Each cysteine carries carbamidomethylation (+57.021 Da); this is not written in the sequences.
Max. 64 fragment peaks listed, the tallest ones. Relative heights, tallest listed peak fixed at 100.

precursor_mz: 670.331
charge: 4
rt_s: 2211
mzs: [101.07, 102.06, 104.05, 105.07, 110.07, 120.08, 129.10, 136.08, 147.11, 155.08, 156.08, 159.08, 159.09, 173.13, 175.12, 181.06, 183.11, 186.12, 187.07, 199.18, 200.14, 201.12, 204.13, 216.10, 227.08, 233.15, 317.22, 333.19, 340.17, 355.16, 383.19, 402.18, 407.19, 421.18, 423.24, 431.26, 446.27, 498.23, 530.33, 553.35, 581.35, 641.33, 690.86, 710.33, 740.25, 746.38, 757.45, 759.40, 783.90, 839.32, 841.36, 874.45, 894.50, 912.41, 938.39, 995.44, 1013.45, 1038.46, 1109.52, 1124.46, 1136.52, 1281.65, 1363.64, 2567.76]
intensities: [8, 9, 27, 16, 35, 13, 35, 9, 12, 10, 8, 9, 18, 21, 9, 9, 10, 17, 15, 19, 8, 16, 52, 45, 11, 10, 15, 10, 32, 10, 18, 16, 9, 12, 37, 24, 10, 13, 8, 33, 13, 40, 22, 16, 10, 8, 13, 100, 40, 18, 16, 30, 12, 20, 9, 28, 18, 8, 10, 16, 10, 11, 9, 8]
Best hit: LIHGECMATVGEVGNSEHNLVNIGK
Reliability: 99%
Other possibilities: -
Modified residues: only the fixed ones
Monoisotopic mass: 2677.2952 Da
Cleavages seen: 14 of 24
Precursor neutral mass: 2677.295 Da
Order not fixed by the main ion series: L1-C6, G11-E12, G14-E17, N19-L20
Fragment assignments:
- immonium E, 102.06
- immonium M, 104.05
- immonium H, 110.07
- y1-H2O, 129.10
- y1, 147.11
- y2-H2O, 186.12
- a2, 199.18
- y2, 204.13
- y3, 317.22
- b7++, 421.18
- y4, 431.26
- b9-H2O++, 498.23
- y5, 530.33
- y12++, 641.33
- y13++, 690.86
- b6, 710.33
- y14-H2O++, 746.38
- y7, 757.45
- y15++, 783.90
- b7, 841.36
- y8, 894.50
- b8, 912.41
- b9-H2O, 995.44
- b9, 1013.45
- y12, 1281.65

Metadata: Protease for the digest: trypsin. The fragmentation method was HCD, and the measurements were made on Q Exactive HF.